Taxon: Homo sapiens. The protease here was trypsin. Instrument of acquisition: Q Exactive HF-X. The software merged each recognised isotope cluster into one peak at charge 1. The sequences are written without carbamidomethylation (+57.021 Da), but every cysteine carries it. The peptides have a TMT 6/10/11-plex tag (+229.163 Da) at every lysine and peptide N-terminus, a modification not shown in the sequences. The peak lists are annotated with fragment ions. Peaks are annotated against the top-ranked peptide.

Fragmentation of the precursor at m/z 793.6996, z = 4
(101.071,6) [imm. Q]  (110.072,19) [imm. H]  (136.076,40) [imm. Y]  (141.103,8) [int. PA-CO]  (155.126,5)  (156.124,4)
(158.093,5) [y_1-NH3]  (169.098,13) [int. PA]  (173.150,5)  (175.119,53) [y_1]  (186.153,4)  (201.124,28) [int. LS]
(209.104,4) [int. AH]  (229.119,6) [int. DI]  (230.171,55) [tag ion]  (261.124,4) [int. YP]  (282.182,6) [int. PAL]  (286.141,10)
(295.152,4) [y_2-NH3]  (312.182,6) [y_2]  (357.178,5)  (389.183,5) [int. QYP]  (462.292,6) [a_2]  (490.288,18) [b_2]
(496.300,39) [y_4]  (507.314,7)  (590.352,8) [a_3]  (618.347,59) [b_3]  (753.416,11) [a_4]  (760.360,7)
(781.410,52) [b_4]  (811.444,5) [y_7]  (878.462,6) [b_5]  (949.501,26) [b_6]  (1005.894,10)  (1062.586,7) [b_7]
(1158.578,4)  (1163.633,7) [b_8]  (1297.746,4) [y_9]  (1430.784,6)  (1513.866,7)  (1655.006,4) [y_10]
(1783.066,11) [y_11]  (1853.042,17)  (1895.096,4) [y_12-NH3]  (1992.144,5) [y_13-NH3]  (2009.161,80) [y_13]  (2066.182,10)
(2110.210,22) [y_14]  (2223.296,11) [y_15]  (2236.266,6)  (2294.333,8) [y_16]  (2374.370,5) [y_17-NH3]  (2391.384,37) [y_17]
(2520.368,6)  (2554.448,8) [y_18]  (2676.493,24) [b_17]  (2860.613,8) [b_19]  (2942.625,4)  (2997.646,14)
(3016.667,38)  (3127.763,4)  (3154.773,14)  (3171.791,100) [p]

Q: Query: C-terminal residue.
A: Arginine (R)

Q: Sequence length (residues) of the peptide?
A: Residues: 21.

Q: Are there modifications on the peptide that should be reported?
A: The answer is no.

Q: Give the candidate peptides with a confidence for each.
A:
* PYQYPALTPEQKKELSDIAHR | very strong, 99%